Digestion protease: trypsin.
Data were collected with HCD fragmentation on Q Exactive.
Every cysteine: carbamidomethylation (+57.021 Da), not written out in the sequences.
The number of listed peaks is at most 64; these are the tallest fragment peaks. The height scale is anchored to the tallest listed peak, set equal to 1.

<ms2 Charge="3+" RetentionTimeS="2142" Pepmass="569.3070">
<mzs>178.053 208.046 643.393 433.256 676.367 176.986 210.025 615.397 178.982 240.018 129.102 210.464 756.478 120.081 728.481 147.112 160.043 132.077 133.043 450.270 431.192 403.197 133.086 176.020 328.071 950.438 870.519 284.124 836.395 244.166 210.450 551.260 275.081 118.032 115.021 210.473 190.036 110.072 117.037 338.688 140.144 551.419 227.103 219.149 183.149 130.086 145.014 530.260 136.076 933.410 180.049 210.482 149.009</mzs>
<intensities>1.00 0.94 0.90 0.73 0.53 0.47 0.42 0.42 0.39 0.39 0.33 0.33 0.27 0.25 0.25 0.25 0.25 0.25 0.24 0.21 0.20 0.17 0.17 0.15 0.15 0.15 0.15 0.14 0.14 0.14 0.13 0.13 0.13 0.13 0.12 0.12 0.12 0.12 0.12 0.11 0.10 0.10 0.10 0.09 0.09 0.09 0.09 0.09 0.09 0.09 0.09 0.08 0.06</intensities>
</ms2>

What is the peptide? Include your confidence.
RIYPLINCPEGFVK
Reliability: very strong

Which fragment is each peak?
120.081 (F immonium); 129.102 (y1-H2O); 130.086 (y1-NH3); 133.043 (C(cam) immonium); 136.076 (Y immonium); 147.112 (y1); 284.124 (int. PEG); 338.688 (y6^2); 431.192 (int. PEGF); 433.256 (b3); 450.270 (y4); 530.260 (int. PEGFV); 615.397 (a5); 643.393 (b5); 676.367 (y6); 728.481 (a6); 756.478 (b6); 836.395 (y7); 870.519 (b7); 933.410 (y8-NH3); 950.438 (y8)